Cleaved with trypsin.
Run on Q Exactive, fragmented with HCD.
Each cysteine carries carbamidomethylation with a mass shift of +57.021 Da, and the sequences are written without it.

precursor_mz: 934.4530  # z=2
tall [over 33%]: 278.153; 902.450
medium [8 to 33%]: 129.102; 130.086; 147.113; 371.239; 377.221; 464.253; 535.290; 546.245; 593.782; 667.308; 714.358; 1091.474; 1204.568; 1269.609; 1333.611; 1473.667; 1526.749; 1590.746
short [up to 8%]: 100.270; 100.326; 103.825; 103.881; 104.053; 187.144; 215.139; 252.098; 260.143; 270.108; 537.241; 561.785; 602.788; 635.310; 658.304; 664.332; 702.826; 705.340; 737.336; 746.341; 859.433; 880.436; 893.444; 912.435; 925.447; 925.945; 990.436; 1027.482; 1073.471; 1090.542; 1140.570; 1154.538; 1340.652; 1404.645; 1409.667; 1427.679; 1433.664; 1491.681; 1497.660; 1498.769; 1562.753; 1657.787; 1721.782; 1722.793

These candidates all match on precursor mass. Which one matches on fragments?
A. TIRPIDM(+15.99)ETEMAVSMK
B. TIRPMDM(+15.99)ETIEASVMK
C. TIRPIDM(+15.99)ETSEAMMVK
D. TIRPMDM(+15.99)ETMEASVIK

Which one? B, TIRPMDM(+15.99)ETIEASVMK.

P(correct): 0.99
Annotation: 902.450 [precursor-CH4SO++], 278.153 [y2], 714.358 [b6], 147.113 [y1], 129.102 [y1-H2O], 371.239 [b3], 535.290 [y5], 1590.746 [b14], 464.253 [y4], 667.308 [b11++], 1204.568 [b10], 1526.749 [b14-CH4SO], 377.221 [y3], 1333.611 [b11], 130.086 [y1-NH3], 1473.667 [b13-H2O], 1091.474 [b9], 546.245 [b9++], 593.782 [b10-H2O++], 1269.609 [b11-CH4SO], 1491.681 [b13], 1562.753 [a14], 664.332 [y6], 537.241 [b9-H2O++], 737.336 [b13-H2O++], 702.826 [b12++], 925.945 [precursor-NH3++], 1427.679 [b13-CH4SO], 1404.645 [b12], 1090.542 [y10-CH4SO], 187.144 [a2], 1140.570 [b10-CH4SO], 990.436 [b8], 1722.793 [b15 M+1], 602.788 [b10++], 1154.538 [y10], 260.143 [y2-H2O], 1433.664 [y13-CH4SO], 1340.652 [b12-CH4SO], 1657.787 [b15-CH4SO], 746.341 [b13++], 1721.782 [b15], 1497.660 [y13], 925.447 [precursor-H2O++], 104.053 [imm. M], 1027.482 [b9-CH4SO], 1073.471 [b9-H2O], 215.139 [b2], 658.304 [b11-H2O++]